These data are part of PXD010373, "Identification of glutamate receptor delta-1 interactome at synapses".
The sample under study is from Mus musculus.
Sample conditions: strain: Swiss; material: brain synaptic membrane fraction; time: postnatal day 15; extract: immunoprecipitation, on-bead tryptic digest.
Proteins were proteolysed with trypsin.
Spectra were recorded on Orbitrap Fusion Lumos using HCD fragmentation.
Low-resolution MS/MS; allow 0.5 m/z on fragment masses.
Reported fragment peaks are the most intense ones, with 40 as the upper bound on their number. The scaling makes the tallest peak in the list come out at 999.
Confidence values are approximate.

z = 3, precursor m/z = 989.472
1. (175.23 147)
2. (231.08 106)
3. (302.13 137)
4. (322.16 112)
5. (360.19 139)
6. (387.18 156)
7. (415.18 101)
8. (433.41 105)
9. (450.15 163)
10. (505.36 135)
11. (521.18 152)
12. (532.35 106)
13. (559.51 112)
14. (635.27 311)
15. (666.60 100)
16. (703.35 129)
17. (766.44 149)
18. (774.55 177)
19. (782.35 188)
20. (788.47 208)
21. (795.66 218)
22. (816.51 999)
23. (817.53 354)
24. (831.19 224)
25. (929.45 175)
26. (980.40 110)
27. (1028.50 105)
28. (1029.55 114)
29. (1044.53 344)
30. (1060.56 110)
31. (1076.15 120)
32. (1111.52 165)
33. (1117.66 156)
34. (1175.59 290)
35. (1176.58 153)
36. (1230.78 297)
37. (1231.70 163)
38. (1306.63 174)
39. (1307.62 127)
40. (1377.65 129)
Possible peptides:
#1 RLYVGNIPFGITEEAMMDFFNAQM[+15.9949]R (prob. 99%)
Chemical formula: C132H200N34O38S3
Cleavages seen: 19 of 24
Species: Mus musculus
Explained peaks: 816.51: b7+, 817.53: b7+ isotope, 1044.53: y8+, 635.27: y5+, 1230.78: b11+, 1175.59: y9+, 831.19: b15++, 795.66: b14++, 788.47: a7+, 782.35: y6+, 929.45: y7+, 1306.63: y10+, 450.15: y3+, 1231.70: b11+ isotope, 1117.66: b10+, 1176.58: y9+ isotope, 521.18: y4+, 175.23: y1+, 703.35: b6+, 1377.65: y11+, 1307.62: y10+ isotope, 1076.15: y18++, 322.16: y2+, 559.51: b10++, 1060.56: b9+, 532.35: b4+, 433.41: b3+, 415.18: b3-H2O+, 666.60: b12++